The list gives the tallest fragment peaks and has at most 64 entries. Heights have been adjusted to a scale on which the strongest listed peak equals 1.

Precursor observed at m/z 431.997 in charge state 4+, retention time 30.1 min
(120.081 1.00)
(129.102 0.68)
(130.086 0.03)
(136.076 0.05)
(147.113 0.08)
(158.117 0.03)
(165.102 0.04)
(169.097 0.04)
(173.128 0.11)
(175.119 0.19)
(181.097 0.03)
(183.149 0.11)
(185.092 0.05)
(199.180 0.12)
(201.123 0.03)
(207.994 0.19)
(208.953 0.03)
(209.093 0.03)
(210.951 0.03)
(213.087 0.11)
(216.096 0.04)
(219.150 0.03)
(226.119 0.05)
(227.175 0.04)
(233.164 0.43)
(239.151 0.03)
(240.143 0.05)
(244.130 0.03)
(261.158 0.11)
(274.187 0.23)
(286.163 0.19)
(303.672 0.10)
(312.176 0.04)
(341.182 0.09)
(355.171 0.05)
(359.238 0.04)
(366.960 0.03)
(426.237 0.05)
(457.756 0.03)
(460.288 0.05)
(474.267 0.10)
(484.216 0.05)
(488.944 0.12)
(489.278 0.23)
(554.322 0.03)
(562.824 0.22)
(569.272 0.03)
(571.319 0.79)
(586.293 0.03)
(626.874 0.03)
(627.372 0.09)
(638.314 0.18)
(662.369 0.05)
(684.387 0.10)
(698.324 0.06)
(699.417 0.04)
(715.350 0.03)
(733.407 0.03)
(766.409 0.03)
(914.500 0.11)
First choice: IFPDKPISQKPAEVR (99%)
PTMs: none | Share of listed intensity explained: 61% | Bond coverage: 10 of 14 | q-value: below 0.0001 | Precursor neutral mass: 1723.959 Da | Stretches of unproven order: I1-F2, P6-I7, S8-Q9, A12-E13
Marked peaks: immonium F at 120.08 | int PA at 169.10 | int IS-CO at 173.13 | y1 at 175.12 | int PD-CO at 185.09 | int IS at 201.12 | int PD at 213.09 | int SQ at 216.10 | a2 at 233.16 | int DK at 244.13 | b2 at 261.16 | y2 at 274.19 | y5 2+ at 286.16 | b6-NH3 2+ at 341.18 | y13 4+ at 366.96 | int PISQ at 426.24 | y8 2+ at 457.76 | y4 at 474.27 | y13 3+ at 488.94 | y10 2+ at 562.82 | y5 at 571.32 | y11 2+ at 626.87 | y12 2+ at 684.39 | y6 at 699.42 | y8 at 914.50

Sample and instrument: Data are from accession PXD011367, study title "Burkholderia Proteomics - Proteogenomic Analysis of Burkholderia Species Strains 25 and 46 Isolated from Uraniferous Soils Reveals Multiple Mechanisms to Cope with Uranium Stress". The sample under study is from Burkholderia sp. H5.7(2011). Cell pellets lysed in SDS buffer with freeze-thaw and bead beating; SDS-PAGE lanes cut into four sections, in-gel trypsin digestion; nanoLC C18 60 min gradient, Q Exactive HF data-dependent MS/MS; three technical replicates. Conditions of this sample: strain: SRS-46; genome: SAMN08567954; material: cells; treatment: untreated (no uranium); dose: 0 µM uranium; time: 1 day; medium: 4 M medium with 0.04% yeast extract. Protein cleavage by trypsin.